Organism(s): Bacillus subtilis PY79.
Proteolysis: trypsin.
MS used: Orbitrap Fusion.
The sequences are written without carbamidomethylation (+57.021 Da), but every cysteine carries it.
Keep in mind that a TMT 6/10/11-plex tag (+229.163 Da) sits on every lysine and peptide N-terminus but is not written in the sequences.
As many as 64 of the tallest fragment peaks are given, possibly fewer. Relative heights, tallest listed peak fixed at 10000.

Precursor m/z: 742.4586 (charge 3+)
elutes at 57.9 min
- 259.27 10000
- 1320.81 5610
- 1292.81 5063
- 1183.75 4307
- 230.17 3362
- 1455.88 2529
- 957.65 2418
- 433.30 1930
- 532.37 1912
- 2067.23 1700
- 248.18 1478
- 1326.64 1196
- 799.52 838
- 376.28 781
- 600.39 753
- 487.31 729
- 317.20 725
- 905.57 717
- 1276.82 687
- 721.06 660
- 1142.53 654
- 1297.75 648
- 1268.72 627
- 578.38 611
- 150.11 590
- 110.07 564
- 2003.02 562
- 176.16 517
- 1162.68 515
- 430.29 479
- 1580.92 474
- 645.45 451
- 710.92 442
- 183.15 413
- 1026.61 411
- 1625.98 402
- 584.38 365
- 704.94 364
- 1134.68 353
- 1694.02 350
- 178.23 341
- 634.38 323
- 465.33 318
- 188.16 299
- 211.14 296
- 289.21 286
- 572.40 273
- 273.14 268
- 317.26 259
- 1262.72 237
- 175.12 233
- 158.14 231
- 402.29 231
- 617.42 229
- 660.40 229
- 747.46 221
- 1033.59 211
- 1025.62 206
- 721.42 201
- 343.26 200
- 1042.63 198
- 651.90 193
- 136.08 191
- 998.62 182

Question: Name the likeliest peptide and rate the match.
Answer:
#1 SIGIKPEHYPIVGK (high)

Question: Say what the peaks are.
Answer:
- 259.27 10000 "n/a"
- 1320.81 5610 "b8"
- 1292.81 5063 "a8"
- 1183.75 4307 "b7"
- 230.17 3362 "tag ion"
- 1455.88 2529 "n/a"
- 957.65 2418 "b5"
- 433.30 1930 "y2"
- 532.37 1912 "y3"
- 2067.23 1700 "n/a"
- 248.18 1478 "n/a"
- 1326.64 1196 "n/a"
- 799.52 838 "n/a"
- 376.28 781 "y1"
- 600.39 753 "b4"
- 487.31 729 "b3"
- 317.20 725 "b1"
- 905.57 717 "y6"
- 1276.82 687 "n/a"
- 721.06 660 "n/a"
- 1142.53 654 "n/a"
- 1297.75 648 "n/a"
- 1268.72 627 "y9"
- 578.38 611 "n/a"
- 150.11 590 "n/a"
- 110.07 564 "Imm-H"
- 2003.02 562 "n/a"
- 176.16 517 "n/a"
- 1162.68 515 "n/a"
- 430.29 479 "b2"
- 1580.92 474 "b10"
- 645.45 451 "y4"
- 710.92 442 "n/a"
- 183.15 413 "n/a"
- 1026.61 411 "n/a"
- 1625.98 402 "y10"
- 584.38 365 "n/a"
- 704.94 364 "n/a"
- 1134.68 353 "n/a"
- 1694.02 350 "b11"
- 178.23 341 "n/a"
- 634.38 323 "n/a"
- 465.33 318 "n/a"
- 188.16 299 "n/a"
- 211.14 296 "n/a"
- 289.21 286 "a1"
- 572.40 273 "a4"
- 273.14 268 "n/a"
- 317.26 259 "n/a"
- 1262.72 237 "n/a"
- 175.12 233 "n/a"
- 158.14 231 "n/a"
- 402.29 231 "a2"
- 617.42 229 "n/a"
- 660.40 229 "n/a"
- 747.46 221 "n/a"
- 1033.59 211 "n/a"
- 1025.62 206 "n/a"
- 721.42 201 "internal KPEH"
- 343.26 200 "n/a"
- 1042.63 198 "y7"
- 651.90 193 "b8-H2O 2+"
- 136.08 191 "Imm-Y"
- 998.62 182 "n/a"

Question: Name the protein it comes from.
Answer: Flavohemoprotein (hmp, P49852), residues 87 to 100.